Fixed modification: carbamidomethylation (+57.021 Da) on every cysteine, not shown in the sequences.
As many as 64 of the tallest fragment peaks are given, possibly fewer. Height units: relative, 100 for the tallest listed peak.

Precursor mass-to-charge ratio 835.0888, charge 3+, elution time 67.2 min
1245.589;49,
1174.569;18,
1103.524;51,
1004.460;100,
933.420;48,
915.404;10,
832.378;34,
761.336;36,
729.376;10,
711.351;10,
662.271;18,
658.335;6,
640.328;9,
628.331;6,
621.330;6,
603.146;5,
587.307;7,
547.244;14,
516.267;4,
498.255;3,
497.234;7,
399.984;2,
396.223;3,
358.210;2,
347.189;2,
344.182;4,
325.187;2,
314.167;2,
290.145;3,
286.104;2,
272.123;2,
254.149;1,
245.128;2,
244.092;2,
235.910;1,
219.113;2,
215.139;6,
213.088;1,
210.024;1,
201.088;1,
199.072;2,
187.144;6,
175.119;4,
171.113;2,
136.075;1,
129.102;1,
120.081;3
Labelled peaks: y1 at 175.119; y2 at 290.145; y4 at 547.244; y5 at 662.271; y6 at 761.336; y7 at 832.378; y8 at 933.420; y9 at 1004.460; y10 at 1103.524; y11 at 1174.569; y12 at 1245.589; b2 at 215.139; b3 at 344.182; b5 at 516.267; b6 at 587.307; b7 at 658.335; b8 at 729.376; y8-H2O at 915.404; b5-H2O at 498.255; b7-H2O at 640.328; a2 at 187.144; internal AV at 171.113; internal DQ at 244.092
Call: TLETAAAALSESIAAVATAVDQEDR (high)
Modifications: none
Formula: C104H175N29O42
Matched intensity: 87%
Backbone bonds with an ion: 17 of 24
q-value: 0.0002
From protein: Uncharacterized protein (PPAR00522_LOCUS7042, A0A7S0UW31)
Order not shown by the fragments: T1-L2, T4-A5, L9-I13, Q22-E23

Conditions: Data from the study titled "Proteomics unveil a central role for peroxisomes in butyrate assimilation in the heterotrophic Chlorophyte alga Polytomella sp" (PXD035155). The sample analysed here came from Polytomella sp. SAG 198.80. Conditions of this sample: strain: SAG 198.80; material: cells; medium: HAP medium with acetate (1 gC/L); time: exponential growth phase. Enzymatic digestion was performed using trypsin. The peptides were measured on Q Exactive HF.